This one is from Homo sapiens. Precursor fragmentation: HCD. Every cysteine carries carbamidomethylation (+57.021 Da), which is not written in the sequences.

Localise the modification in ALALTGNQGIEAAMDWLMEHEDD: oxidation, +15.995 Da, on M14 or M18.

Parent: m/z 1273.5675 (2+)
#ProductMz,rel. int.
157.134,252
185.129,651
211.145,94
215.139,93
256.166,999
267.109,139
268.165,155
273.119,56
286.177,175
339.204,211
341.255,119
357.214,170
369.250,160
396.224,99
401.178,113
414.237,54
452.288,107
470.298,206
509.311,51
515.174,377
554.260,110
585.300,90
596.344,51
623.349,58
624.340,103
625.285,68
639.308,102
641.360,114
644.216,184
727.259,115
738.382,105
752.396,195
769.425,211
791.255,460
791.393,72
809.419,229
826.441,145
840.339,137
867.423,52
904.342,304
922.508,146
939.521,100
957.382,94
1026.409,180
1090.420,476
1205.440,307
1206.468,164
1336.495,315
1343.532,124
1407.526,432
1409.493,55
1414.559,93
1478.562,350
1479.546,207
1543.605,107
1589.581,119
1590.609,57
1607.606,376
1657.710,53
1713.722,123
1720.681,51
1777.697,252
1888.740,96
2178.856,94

The modification is located at M18, i.e. ALALTGNQGIEAAMDWLM(+15.99)EHEDD. y6 at 791.255, y8 at 1090.420 and y9 at 1205.440 can be matched with the modification on M18, but not with it on M14.

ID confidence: 0.99
Fragment annotation: {"y4": 515.174, "y5": 644.216, "y6": 791.255, "y7": 904.342, "y8": 1090.420, "y9": 1205.440, "y10": 1336.495, "y11": 1407.526, "y12": 1478.562, "y13": 1607.606, "y14": 1720.681, "y15": 1777.697, "b2": 185.129, "b3": 256.166, "b4": 369.250, "b5": 470.298, "b7": 641.360, "b8": 769.425, "b9": 826.441, "b10": 939.521, "y6-CH4SO": 727.259, "y7-CH4SO": 840.339, "y11-CH4SO": 1343.532, "y12-CH4SO": 1414.559, "y13-CH4SO": 1543.605, "y13-H2O": 1589.581, "y16-NH3": 1888.740, "b5-H2O": 452.288, "b6-H2O": 509.311, "b7-H2O": 623.349, "b7-NH3": 624.340, "b8-NH3": 752.396, "b9-NH3": 809.419, "b10-NH3": 922.508, "a2": 157.134, "a4": 341.255, "LT internal": 215.139, "EH internal": 267.109, "ALT-H2O internal": 268.165, "TGN internal": 273.119, "ALT internal": 286.177, "TGNQ internal": 401.178}